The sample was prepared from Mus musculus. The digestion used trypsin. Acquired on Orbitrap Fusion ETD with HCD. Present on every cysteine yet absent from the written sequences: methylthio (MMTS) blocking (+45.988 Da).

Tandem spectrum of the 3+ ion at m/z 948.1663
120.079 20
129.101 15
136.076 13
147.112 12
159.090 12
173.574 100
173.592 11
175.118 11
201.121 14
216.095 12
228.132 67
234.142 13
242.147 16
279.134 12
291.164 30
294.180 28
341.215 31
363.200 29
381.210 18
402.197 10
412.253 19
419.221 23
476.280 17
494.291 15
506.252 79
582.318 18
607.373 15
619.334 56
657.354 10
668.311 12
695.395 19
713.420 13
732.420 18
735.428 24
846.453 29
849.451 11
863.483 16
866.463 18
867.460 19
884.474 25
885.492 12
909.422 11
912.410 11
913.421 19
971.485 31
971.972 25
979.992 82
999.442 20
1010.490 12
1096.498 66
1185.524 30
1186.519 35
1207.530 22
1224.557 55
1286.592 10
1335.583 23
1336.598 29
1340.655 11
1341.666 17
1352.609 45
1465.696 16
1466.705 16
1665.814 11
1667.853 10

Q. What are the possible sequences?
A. {"VQLATSIGNPPVSLLQQCTNILSQGSK": "high, 99%"}

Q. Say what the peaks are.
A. 147.112 (y1+) | 234.142 (y2+) | 291.164 (y3+) | 419.221 (y4+) | 506.252 (y5+) | 619.334 (y6+) | 732.420 (y7+) | 846.453 (y8+) | 1096.498 (y10+) | 1224.557 (y11+) | 1352.609 (y12+) | 1465.696 (y13+) | 1665.814 (y15+) | 979.992 (y18++) | 228.132 (b2+) | 341.215 (b3+) | 412.253 (b4+) | 713.420 (b7+) | 884.474 (b9+) | 129.101 (y1-H2O+) | 402.197 (y4-NH3+) | 1207.530 (y11-NH3+) | 1335.583 (y12-NH3+) | 971.485 (y18-NH3++) | 582.318 (b6-H2O+) | 695.395 (b7-H2O+) | 866.463 (b9-H2O+) | 867.460 (b9-NH3+) | 201.121 (int. SI) | 216.095 (int. TN) | 242.147 (int. QL) | 294.180 (int. PPV) | 381.210 (int. PPVS) | 494.291 (int. PPVSL) | 607.373 (int. PPVSLL) | 1336.598 (y12-NH3+ isotope) | 1466.705 (y13+ isotope)

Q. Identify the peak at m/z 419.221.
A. m/z: 419.221 | Ion: y4+ | Description: the last 4 residues (QGSK), charge 1+

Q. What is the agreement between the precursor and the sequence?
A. theoretical_mz=948.1649; error=+1.5 ppm.